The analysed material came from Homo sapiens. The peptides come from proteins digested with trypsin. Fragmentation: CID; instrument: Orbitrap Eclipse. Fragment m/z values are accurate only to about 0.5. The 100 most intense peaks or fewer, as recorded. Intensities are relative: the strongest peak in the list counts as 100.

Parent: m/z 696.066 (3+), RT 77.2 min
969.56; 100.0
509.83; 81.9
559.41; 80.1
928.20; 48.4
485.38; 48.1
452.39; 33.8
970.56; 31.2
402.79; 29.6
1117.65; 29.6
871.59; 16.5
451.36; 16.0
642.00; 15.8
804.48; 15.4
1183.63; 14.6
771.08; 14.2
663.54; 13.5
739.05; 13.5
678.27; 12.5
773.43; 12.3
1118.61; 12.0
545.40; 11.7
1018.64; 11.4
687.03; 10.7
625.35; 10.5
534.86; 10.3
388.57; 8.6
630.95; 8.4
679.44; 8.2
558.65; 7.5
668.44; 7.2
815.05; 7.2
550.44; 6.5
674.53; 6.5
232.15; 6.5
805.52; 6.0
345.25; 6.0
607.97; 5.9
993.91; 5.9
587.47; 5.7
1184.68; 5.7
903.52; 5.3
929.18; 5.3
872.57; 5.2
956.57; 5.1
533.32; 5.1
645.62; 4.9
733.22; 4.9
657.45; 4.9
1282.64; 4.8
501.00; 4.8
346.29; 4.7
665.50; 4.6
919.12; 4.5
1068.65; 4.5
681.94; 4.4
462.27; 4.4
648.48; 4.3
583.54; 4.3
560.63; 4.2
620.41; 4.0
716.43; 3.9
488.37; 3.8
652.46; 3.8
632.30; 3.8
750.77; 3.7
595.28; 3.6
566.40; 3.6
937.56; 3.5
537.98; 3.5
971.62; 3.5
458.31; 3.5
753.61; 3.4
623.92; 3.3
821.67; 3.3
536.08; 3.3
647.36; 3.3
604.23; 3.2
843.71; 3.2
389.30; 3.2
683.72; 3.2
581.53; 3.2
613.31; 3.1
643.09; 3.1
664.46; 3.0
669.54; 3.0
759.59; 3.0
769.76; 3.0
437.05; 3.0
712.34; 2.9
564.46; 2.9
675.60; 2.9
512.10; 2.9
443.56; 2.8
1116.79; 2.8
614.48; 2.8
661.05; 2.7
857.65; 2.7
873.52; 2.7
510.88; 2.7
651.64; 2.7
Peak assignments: 232.15 [y2 +GR], 345.25 [y3 +L], 458.31 [y4 +L], 716.43 [y6 +EE], 773.43 [y7 +G], 969.56 [y9 +PV], 485.38 [y9 2+], 1068.65 [y10 +V], 534.86 [y10 2+], 1183.63 [y11 +D], 1282.64 [y12 +V], 642.00 [y12 2+], 462.27 [b1 +(tmtpro)-R(cit)], 620.41 [b3 +TG], 804.48 [b5 +AI], 402.79 [b5 2+], 903.52 [b6 +V], 452.39 [b6 2+], 1018.64 [b7 +D], 509.83 [b7 2+], 1117.65 [b8 +V], 559.41 [b8 2+], 607.97 [b9 2+ +P], 657.45 [b10 2+ +V], 815.05 [b13 2+ +GEE], 871.59 [b14 2+ +L], 928.20 [b15 2+ +L], 956.57 [b16 2+ +G], 545.40 [b2-H2O], 805.52 [b5 isotope], 970.56 [y9 isotope], 1118.61 [b8 isotope], 1184.68 [y11 isotope]
Peptide call: (tmtpro)-R(cit)TGAIVDVPVGEELLGR, probable, 85%
Modified residues: a TMTpro tag on the N-terminus and citrullination on R1 | Formula: C85[13C]7H157N23[15N]2O29 | Calculated mass: 2085.1755 Da | Backbone bonds with an ion: 13 of 16 | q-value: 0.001 | Taxon: Homo sapiens | Residues the ladder does not order: T2-G3, A4-I5